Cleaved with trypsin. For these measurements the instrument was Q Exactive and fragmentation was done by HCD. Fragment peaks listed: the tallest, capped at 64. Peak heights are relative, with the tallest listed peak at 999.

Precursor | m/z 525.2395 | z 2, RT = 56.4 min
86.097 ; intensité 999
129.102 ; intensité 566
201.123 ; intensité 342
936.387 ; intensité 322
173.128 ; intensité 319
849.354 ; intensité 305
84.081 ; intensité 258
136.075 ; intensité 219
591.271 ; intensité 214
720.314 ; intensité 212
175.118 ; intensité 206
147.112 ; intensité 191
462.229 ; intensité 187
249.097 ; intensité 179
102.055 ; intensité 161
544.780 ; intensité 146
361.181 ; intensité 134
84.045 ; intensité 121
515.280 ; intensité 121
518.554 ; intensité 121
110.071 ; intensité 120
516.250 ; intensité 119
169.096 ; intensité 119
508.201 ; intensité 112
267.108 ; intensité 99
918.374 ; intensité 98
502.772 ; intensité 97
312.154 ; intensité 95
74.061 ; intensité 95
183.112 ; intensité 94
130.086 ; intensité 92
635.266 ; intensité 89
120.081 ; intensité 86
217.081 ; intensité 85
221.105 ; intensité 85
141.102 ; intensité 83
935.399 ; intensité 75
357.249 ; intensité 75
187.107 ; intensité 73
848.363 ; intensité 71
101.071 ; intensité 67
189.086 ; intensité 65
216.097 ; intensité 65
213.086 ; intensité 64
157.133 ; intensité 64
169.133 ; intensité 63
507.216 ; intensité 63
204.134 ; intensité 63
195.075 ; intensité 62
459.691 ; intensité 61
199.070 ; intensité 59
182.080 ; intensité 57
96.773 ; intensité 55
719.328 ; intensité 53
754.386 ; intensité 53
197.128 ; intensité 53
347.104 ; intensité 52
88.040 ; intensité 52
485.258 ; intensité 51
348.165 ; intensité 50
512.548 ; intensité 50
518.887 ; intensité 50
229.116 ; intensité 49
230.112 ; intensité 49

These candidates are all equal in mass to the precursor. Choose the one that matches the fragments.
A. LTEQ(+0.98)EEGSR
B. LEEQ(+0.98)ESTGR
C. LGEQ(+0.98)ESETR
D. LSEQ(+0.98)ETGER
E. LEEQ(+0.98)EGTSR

D; LSEQ(+0.98)ETGER. The b and y ions that match come to 2 for A, 2 for B, 2 for C, 8 for D and 2 for E.

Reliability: 0.99
Peak annotations:
| m/z | ion |
|---|---|
| 175.118 | y1+ +R |
| 361.181 | y3+ +GE |
| 462.229 | y4+ +T |
| 591.271 | y5+ +E |
| 720.314 | y6+ +Q(+0.98) |
| 849.354 | y7+ +E |
| 936.387 | y8+ +S |
| 201.123 | b2+ +LS |
| 918.374 | y8-H2O+ |
| 459.691 | y8-H2O++ |
| 183.112 | b2-H2O+ |
| 312.154 | b3-H2O+ |
| 173.128 | a2+ |
| 189.086 | internal-SE-CO |
| 199.070 | internal-SE-H2O |
| 217.081 | internal-SE |
| 74.061 | Imm-T |
| 84.045 | Imm-E-H2O |
| 86.097 | Imm-L/I |
| 102.055 | Imm-E |